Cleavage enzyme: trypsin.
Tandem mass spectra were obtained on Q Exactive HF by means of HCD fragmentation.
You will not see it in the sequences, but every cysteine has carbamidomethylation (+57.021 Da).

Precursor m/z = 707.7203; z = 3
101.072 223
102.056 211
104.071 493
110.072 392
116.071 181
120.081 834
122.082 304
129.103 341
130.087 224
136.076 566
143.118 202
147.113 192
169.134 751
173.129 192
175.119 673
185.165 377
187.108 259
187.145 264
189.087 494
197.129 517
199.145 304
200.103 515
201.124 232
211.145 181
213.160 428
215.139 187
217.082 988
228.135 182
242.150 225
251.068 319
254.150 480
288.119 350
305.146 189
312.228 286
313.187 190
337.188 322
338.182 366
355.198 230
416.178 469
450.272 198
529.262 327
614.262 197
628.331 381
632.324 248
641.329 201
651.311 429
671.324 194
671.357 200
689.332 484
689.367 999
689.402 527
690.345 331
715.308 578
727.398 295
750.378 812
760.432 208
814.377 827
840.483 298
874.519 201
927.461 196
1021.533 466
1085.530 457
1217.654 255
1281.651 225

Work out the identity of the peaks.
imm. Q 101.072 | imm. E 102.056 | imm. Y 136.076 | y1 175.119 | a2 189.087 | b2 217.082 | int. PVG 254.150 | b3 288.119 | int. IVV 312.228 | int. AQI 313.187 | y2 338.182 | int. PVGT 355.198 | b4 416.178 | b5 529.262 | y4 614.262 | b6 628.331 | y11-H2O(2+) 632.324 | y11(2+) 641.329 | y5-CH4SO 651.311 | y5 715.308 | b7 727.398 | y6-CH4SO 750.378 | y6 814.377 | b8 840.483 | y7 927.461 | y9-CH4SO 1021.533 | y9 1085.530 | y11-CH4SO 1217.654 | y11 1281.651

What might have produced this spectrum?
* SEAQIVVLPVGTIVTM[Oxidation]EYR 99%

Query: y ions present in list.
y1, y2, y4, y5, y6, y7, y9 and y11.

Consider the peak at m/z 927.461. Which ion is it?
m/z 927.461 is assigned as y7, that is, the last 7 residues (IVTMEYR), charge 1+.

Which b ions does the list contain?
b2, b3, b4, b5, b6, b7 and b8.